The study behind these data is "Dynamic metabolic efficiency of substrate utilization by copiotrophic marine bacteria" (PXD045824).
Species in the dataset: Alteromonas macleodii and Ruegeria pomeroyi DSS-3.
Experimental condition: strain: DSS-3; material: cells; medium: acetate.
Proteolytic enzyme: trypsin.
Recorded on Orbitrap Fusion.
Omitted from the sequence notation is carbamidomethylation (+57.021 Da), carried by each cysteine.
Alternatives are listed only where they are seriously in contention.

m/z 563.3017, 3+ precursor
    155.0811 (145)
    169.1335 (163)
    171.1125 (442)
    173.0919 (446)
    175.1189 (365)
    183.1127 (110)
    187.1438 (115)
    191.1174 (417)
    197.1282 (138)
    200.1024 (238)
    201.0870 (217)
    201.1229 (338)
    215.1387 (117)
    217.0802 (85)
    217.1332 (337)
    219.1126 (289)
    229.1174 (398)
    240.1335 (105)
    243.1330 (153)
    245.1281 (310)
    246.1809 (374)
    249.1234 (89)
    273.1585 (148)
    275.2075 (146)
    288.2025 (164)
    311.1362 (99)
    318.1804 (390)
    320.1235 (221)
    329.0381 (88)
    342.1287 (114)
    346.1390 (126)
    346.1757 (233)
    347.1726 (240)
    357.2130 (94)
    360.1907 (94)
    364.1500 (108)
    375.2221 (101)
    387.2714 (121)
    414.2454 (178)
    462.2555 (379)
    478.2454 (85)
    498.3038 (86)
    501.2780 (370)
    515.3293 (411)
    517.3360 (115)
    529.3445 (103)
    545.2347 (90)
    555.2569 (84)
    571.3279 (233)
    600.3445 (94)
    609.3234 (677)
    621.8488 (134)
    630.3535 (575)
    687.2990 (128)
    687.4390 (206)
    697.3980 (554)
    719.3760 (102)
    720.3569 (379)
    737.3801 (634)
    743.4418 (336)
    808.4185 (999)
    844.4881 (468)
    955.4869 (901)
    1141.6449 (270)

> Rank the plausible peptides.
IDIEGNTTTLDQVIR (99%)

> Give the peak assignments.
609.3234 y11++, 630.3535 y5, 844.4881 y7, 515.3293 y4, 229.1174 b2, 175.1189 y1, 201.1229 a2, 743.4418 y6, 288.2025 y2, 387.2714 y3, 498.3038 y4-NH3
Probable co-eluting peptide: GIFAQFSEVK (2+, m/z 563.30): 171.1125 b2, 246.1809 y2, 318.1804 b3, 375.2221 y3, 462.2555 y4, 737.3801 y6, 808.4185 y7, 955.4869 y8